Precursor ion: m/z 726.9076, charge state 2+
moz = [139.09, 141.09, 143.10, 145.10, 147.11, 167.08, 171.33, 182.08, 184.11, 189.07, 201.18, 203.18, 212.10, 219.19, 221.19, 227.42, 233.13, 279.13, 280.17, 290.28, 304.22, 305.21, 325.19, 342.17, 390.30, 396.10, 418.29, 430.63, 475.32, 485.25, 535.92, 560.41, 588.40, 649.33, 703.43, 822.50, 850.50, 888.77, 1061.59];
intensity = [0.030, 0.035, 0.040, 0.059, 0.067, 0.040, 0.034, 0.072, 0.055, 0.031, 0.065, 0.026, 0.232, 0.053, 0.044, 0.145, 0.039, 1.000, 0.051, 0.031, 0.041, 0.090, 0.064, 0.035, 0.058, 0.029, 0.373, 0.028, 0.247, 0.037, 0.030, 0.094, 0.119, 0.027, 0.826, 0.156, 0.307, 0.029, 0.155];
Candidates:
  [iTRAQ8plex]-LGLDFPNLPY	near certain
Mods: an iTRAQ 8-plex tag on the N-terminus
Matched intensity: 79%
Bonds covered: 8 of 9
Measured neutral mass: 1451.801 Da
Peptide ends: one end was not made by the enzyme
Order not shown by the fragments: P6-N7
Peak assignments: 279.13 [y2], 703.43 [b4], 418.29 [b1], 850.50 [b5], 475.32 [b2], 212.10 [int(PN)], 822.50 [a5], 1061.59 [b7], 588.40 [b3], 560.41 [a3], 305.21 [intact tag], 182.08 [y1], 325.19 [int(PNL)], 390.30 [a1], 184.11 [int(PN-CO)]

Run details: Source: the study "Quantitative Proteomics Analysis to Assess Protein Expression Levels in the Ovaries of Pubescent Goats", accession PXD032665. organism=Capra hircus. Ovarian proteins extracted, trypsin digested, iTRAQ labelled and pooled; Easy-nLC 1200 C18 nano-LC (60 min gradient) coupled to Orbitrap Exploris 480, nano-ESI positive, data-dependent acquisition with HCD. Sample details: strain: Anhui white goat; material: ovary; itraq mix: prepubertal and pubertal ovaries. Enzyme: trypsin.